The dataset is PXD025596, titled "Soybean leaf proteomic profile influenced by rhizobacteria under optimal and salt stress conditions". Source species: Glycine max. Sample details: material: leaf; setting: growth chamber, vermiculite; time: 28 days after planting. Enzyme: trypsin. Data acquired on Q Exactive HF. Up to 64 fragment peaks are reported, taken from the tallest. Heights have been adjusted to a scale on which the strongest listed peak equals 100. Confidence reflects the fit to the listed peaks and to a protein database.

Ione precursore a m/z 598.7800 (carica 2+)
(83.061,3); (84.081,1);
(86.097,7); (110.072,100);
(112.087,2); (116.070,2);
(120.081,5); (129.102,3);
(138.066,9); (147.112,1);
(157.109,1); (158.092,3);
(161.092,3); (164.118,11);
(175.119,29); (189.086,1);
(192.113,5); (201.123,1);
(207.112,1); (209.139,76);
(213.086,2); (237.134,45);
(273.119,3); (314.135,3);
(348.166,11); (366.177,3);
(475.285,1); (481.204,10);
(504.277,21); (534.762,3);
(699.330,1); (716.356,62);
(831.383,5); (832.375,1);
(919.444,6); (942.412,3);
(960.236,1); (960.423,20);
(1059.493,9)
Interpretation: HVEDPDTIDR (confident)
Mass error: -1.2 ppm | Bond coverage: 6 of 9 | Stretches of unproven order: P5-D6, T7-D9
Peaks accounted for: 86.097 (L/I immonium), 110.072 (H immonium), 112.087 (R-NH3 immonium), 157.109 (y1-H2O), 158.092 (y1-NH3), 175.119 (y1), 209.139 (a2), 213.086 (int(DP)), 237.134 (b2), 273.119 (y2-NH3), 314.135 (int(PDT)), 348.166 (b3-H2O), 366.177 (b3), 481.204 (b4), 504.277 (y4), 699.330 (y6-NH3), 716.356 (y6), 831.383 (y7), 942.412 (y8-H2O), 960.423 (y8), 1059.493 (y9)